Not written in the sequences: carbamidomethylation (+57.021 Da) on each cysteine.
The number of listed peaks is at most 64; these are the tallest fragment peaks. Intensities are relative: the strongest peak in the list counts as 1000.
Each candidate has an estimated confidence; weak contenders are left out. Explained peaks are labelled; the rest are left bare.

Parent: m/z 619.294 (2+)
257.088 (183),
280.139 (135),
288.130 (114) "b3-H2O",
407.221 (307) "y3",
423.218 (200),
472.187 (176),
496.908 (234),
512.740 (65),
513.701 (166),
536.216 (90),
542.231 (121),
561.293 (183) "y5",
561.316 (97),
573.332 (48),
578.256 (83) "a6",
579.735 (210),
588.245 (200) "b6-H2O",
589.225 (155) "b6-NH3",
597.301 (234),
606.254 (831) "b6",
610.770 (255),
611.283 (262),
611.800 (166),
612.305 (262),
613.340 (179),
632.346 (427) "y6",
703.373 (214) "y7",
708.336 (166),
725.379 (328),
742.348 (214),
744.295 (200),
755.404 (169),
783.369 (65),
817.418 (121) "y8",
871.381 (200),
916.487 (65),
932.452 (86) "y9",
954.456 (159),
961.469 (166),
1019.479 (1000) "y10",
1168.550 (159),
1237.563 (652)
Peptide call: AFSDNAAGPKPY (secure, 99%)
Molecular formula: C56H80N14O18 | Bonds covered: 7 of 11 | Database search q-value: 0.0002 | Source protein: DEAD-box RNA helicase-like protein (CCNA_01546, A0A0H3C896) | Residues: 686-697 | Protein's organism: Caulobacter vibrioides | Termini: one end was not made by the enzyme

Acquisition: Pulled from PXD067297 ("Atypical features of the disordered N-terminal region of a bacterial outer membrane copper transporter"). Organism of origin: Caulobacter vibrioides NA1000. Experimental condition: strain: NA1000; medium: PYE. The enzyme used for digestion was trypsin. The measurements were made on timsTOF Pro.